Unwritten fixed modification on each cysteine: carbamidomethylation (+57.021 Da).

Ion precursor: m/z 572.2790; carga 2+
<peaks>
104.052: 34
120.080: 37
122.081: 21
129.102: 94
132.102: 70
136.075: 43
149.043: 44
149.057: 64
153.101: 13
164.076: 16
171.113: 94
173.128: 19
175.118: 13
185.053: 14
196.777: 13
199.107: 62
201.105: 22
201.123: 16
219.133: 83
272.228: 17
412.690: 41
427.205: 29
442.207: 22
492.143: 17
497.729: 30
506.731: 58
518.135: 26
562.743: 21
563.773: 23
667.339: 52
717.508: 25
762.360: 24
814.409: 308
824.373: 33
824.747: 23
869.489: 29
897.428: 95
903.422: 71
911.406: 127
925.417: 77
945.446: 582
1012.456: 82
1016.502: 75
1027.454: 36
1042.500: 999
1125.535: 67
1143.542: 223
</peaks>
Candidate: TPMFREYSL [99%]
Mods: none; Monoisotopic mass: 1142.5430 Da; Matched intensity: 75%; Source protein: Serine hydroxymethyltransferase, mitochondrial (SHMT2, P34897); Protein positions: 344-352; Residues whose order the peaks leave open: R5-E6
Fragment annotation: y8 = 1042.500, y7 = 945.446, y6 = 814.409, precursor = 1143.542, a7 = 897.428, a2 = 171.113, y2 = 219.133, b8 = 1012.456, b7 = 925.417, y1 = 132.102, b2 = 199.107, b8++ = 506.731, y5 = 667.339, Y immonium = 136.075, F immonium = 120.080, M immonium = 104.052, internal PMFREY = 824.373, b8-H2O++ = 497.729, b6 = 762.360, y2-H2O = 201.123

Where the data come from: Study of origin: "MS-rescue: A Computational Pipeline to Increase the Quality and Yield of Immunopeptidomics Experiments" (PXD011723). Sample origin: Homo sapiens. Detergent lysis, W6/32 anti-HLA class I immunoprecipitation, acid elution, reversed-phase prefractionation pooled into two fractions (odd/even), nano-UPLC-MS/MS on Orbitrap Fusion Lumos, unspecific cleavage, label-free. Enzyme field: none; sample not digested. The peptides were measured on Orbitrap Fusion Lumos.